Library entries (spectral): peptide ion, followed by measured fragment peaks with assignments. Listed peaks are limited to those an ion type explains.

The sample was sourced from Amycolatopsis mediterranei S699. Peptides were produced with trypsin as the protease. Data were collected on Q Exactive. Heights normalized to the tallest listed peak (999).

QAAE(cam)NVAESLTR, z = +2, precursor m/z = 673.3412
BEGIN PEAKS
101.071 <151> "a1"
158.092 <39> "y1-NH3"
172.108 <274> "a2"
175.119 <418> "y1"
182.092 <162> "b2-H2O"
183.076 <95> "b2-NH3"
200.103 <251> "b2"
253.128 <54> "b3-H2O"
254.113 <114> "b3-NH3"
259.138 <49> "y2-NH3"
271.141 <197> "b3"
276.166 <376> "y2"
372.149 <51> "int. AE(cam)N"
389.250 <328> "y3"
439.192 <43> "b4-H2O"
440.179 <144> "b4-NH3"
476.283 <362> "y4"
554.221 <59> "b5-NH3"
605.327 <317> "y5"
653.287 <157> "b6-NH3"
659.335 <50> "y6-NH3"
664.332 <999> "parent-H2O^2+"
676.362 <924> "y6"
775.427 <410> "y7"
872.454 <81> "y8-NH3"
889.472 <638> "y8"
1075.534 <283> "y9"
1146.578 <480> "y10"
1217.600 <134> "y11"
END PEAKS
Reliability: 0.90